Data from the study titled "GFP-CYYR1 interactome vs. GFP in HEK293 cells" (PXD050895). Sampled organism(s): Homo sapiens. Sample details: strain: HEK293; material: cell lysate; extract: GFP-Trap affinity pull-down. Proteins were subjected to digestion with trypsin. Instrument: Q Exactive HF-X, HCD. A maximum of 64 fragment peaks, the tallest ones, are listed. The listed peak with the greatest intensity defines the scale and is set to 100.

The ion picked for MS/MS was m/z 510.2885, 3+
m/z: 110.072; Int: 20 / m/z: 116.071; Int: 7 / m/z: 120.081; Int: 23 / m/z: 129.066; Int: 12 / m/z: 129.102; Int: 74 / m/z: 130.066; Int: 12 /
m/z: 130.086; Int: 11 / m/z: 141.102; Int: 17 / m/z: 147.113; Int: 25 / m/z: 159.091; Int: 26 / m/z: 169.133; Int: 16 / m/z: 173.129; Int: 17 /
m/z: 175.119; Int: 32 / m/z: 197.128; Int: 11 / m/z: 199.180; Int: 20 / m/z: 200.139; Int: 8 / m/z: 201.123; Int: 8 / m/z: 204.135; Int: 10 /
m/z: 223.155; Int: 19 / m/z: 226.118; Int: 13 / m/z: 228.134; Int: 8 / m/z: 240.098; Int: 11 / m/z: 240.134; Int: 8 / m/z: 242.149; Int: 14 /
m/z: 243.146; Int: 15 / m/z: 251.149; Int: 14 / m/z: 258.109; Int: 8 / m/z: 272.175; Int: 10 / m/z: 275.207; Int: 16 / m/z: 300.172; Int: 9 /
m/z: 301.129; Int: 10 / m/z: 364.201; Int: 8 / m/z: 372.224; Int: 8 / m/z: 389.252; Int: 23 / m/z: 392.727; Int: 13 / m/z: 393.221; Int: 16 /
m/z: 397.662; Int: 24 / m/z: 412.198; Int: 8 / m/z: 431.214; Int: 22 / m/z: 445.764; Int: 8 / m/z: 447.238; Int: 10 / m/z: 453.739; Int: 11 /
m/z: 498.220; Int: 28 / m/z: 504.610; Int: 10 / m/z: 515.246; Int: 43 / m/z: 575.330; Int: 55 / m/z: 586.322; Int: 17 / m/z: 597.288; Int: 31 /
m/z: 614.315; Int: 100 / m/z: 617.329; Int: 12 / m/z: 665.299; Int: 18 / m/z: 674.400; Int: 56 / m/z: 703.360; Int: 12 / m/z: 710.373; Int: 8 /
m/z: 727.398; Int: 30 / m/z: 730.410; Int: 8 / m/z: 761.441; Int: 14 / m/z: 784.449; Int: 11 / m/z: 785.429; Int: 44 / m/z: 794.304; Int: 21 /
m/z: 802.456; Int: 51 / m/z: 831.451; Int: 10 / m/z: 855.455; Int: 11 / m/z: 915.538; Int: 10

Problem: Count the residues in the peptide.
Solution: The peptide has 12 residues.

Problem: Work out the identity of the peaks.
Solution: 147.113: y1, 275.207: y2, 389.252: y3, 575.330: y4, 674.400: y5, 802.456: y6, 915.538: y7, 515.246: b4, 614.315: b5, 727.398: b6, 364.201: b6++, 855.455: b7, 129.102: y1-H2O, 130.086: y1-NH3, 372.224: y3-NH3, 785.429: y6-NH3, 393.221: y6-NH3++, 240.134: b2-H2O, 498.220: b4-NH3, 597.288: b5-NH3, 710.373: b6-NH3, 586.322: a5, 504.610: p-NH3+++, 200.139: int. QV-CO, 228.134: int. QV, 240.098: int. EQ-H2O, 242.149: int. IQ, 243.146: int. NK, 258.109: int. EQ, 301.129: int. WN, 159.091: imm. W

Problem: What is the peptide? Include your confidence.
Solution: KEEQVIQVWNKK
Estimated probability: 0.99

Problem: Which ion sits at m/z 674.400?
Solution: Ion: y5. m/z: 674.400. Corresponds to the last 5 residues (VWNKK), charge 1+.

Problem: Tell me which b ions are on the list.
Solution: b4, b5, b6 and b7.

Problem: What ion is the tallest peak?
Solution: Peak at m/z 614.315, assigned b5: the first 5 residues (KEEQV), charge 1+.

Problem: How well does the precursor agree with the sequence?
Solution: A theoretical m/z of 510.2876 puts the error at +1.8 ppm.